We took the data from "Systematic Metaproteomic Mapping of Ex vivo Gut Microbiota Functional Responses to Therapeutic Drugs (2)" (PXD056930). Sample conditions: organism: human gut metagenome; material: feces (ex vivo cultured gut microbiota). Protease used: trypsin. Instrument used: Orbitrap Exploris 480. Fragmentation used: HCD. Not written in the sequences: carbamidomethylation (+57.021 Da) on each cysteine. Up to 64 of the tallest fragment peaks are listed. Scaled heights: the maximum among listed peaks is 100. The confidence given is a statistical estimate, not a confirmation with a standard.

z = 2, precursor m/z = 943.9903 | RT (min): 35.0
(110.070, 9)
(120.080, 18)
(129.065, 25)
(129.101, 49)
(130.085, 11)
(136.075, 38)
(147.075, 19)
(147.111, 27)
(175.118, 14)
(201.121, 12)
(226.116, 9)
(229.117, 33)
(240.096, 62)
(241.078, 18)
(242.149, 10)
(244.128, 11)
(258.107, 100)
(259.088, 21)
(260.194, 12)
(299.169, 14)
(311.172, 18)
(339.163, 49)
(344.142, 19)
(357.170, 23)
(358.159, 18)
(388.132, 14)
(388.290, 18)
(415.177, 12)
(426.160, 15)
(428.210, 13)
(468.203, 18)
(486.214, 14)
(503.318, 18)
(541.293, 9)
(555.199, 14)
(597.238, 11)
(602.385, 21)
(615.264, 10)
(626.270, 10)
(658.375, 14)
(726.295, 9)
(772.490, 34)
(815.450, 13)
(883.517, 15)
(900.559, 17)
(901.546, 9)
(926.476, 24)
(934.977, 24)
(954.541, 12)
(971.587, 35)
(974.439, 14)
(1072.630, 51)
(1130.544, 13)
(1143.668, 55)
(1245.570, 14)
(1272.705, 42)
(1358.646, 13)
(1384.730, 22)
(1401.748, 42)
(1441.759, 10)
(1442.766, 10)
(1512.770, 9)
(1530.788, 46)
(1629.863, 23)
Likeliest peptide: EQVEEEATAQGIVDKIK (0.99)
Elemental formula: C80H135N21O31; Theoretical neutral mass: 1885.9633 Da; Precursor error: +1.5 ppm; Explained intensity: 71%; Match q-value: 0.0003; Precursor neutral mass: 1885.966 Da
Matched peaks: 147.111 y1; 260.194 y2; 388.290 y3; 503.318 y4; 602.385 y5; 772.490 y7; 900.559 y8; 971.587 y9; 1072.630 y10; 1143.668 y11; 1272.705 y12; 1401.748 y13; 1530.788 y14; 1629.863 y15; 258.107 b2; 357.170 b3; 486.214 b4; 615.264 b5; 129.101 y1-H2O; 130.085 y1-NH3; 883.517 y8-NH3; 954.541 y9-NH3; 1384.730 y13-NH3; 1512.770 y14-H2O; 240.096 b2-H2O; 241.078 b2-NH3; 339.163 b3-H2O; 468.203 b4-H2O; 597.238 b5-H2O; 726.295 b6-H2O; 934.977 parent-H2O^2+; 201.121 int VE-CO; 229.117 int VE; 244.128 int DK; 299.169 int QGI; 358.159 int VEE; 388.132 int EEE